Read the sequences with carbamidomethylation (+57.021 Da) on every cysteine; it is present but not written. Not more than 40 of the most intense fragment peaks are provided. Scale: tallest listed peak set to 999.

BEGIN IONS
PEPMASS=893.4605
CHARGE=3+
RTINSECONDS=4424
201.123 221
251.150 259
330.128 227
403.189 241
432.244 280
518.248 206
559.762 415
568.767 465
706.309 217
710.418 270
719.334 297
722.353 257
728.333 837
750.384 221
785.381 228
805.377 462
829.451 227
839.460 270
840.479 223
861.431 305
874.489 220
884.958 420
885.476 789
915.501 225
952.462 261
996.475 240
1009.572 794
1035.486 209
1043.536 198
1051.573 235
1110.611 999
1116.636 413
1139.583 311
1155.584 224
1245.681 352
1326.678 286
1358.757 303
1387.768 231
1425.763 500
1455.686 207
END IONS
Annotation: 201.123 int. TV; 251.150 int. HL; 330.128 int. EAE; 403.189 b(8)²⁺; 518.248 b(10)-H2O²⁺; 568.767 b(11)-H2O²⁺; 706.309 b(7); 710.418 y(6); 719.334 b(14)-H2O²⁺; 728.333 b(14)²⁺; 805.377 b(8); 839.460 y(7); 952.462 b(9); 1009.572 y(9); 1035.486 b(10)-H2O; 1110.611 y(10); 1155.584 y(21)-H2O²⁺; 1425.763 y(13); 1455.686 b(14)
Matches: {"AAAHMSHVFTTVSDITGLEAEHLLK": "highly likely"}
Molecular formula: C118H188N32O37S | Share of listed intensity explained: 53% | Bond coverage: 9 of 24 | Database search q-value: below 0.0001

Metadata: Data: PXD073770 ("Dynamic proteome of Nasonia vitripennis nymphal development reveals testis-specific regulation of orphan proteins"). The biological source of the sample is Nasonia vitripennis. Proteins were digested with trypsin. Spectra were acquired on Q Exactive HF.